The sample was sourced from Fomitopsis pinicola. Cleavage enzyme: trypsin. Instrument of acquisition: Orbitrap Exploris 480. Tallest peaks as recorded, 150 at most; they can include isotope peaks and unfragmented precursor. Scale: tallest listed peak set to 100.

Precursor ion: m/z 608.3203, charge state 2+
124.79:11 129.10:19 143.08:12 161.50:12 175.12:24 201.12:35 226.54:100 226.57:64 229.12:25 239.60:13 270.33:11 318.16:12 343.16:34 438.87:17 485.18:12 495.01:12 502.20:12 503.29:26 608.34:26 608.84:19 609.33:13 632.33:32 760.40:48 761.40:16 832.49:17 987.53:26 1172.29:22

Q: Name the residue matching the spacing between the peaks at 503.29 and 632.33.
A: Spacing 129.04 -> glutamate (E), residue mass 129.04.

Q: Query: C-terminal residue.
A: R = arginine.

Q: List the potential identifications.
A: VENLQEGVTAR [99%]

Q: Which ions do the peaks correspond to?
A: 175.12 (y1), 201.12 (a2), 229.12 (b2), 343.16 (b3), 503.29 (y5), 632.33 (y6), 760.40 (y7), 761.40 (y7 iso1), 987.53 (y9)

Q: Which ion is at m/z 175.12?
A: You are looking at y1 at m/z 175.12, which corresponds to the last residue (R), charge 1+.